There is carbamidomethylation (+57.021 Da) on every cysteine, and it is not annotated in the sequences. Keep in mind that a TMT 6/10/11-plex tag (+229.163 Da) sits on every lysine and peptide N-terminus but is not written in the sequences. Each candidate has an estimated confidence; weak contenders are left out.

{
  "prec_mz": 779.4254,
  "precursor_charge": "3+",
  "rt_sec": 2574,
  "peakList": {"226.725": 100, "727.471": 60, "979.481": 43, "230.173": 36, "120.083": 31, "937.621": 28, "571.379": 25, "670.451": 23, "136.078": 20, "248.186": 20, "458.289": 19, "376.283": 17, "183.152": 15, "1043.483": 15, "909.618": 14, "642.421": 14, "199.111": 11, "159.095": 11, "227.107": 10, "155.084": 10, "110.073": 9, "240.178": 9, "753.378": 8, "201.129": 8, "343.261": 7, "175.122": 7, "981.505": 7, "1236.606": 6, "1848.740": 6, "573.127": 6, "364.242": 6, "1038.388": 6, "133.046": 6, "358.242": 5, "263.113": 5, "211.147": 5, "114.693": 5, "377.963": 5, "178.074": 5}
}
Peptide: LDLVGPIVEQPEYNM(ox)FAR (confidence 0.90)
Modifications: oxidation on M15; Molecular formula: C103[13C]4H167N24[15N]O31S; Calculated monoisotopic mass: 2335.2085 Da; Error: +19.6 ppm; Share of listed intensity explained: 53%; From protein: Probable voltage-gated potassium channel subunit beta (KAB1, O23016); Location: 169-186; Species: Arabidopsis thaliana; Precursor neutral mass: 2335.254 Da
Fragment annotation: 727.471: b5, 979.481: y8-CH4SO, 230.173: whole tag, 120.083: F immonium, 937.621: b7, 571.379: b3, 670.451: b4, 136.078: Y immonium, 458.289: b2, 1043.483: y8, 909.618: a7, 753.378: y6-CH4SO, 343.261: b1, 175.122: y1, 1236.606: y10-CH4SO

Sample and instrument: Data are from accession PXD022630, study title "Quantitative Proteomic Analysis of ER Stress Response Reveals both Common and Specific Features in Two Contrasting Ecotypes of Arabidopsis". Source organism: Arabidopsis thaliana. Sample details: material: whole seedlings. Protease for the digest: trypsin. For these measurements the instrument was Q Exactive and fragmentation was done by HCD.